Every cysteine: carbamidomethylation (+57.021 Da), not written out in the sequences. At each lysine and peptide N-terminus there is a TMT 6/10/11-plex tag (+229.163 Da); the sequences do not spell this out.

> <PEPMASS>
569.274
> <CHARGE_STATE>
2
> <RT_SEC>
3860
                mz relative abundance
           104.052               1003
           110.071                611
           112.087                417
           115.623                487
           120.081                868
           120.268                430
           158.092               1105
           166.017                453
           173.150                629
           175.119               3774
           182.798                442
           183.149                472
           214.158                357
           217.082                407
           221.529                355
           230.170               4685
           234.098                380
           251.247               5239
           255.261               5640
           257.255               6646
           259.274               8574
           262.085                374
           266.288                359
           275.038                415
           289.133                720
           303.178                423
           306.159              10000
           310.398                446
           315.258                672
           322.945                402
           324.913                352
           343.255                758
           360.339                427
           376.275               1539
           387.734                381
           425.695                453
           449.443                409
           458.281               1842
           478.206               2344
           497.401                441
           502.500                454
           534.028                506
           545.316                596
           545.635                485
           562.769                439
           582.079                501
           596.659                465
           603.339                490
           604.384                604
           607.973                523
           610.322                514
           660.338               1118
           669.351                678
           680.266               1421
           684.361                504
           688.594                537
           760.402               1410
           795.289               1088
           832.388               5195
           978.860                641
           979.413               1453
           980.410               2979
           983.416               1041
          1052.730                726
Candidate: LDSDGDMR
Assignment confidence: high
Molecular formula: C42[13C]4H77N12[15N]O18S | Calculated monoisotopic mass: 1136.5335 Da | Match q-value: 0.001 | Precursor neutral mass: 1136.533 Da | Residues whose order the peaks leave open: G5-D6
Explained peaks: 175.119 y1 +R, 306.159 y2 +M, 478.206 y4 +GD, 680.266 y6 +SD, 795.289 y7 +D, 343.255 b1 +L, 458.281 b2 +D, 545.316 b3 +S, 660.338 b4 +D, 832.388 b6 +GD, 158.092 y1-NH3, 289.133 y2-NH3, 315.258 a1, 104.052 M immonium, 112.087 R-NH3 immonium, 230.170 intact tag

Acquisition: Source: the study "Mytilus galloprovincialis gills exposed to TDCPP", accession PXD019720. Sample origin: Mytilus galloprovincialis. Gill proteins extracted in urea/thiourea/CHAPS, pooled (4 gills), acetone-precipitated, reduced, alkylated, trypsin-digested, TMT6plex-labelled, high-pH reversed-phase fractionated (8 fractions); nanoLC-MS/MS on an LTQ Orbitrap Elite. Experimental condition: run type: fraction series; material: gills; mixed conditions: control, solvent control (acetone) and TDCPP 10 µg/L at 7 and 28 days; extract: high pH reversed-phase peptide fraction; fraction: fraction 1. Peptides were produced with trypsin as the protease. MS used: LTQ Orbitrap Elite.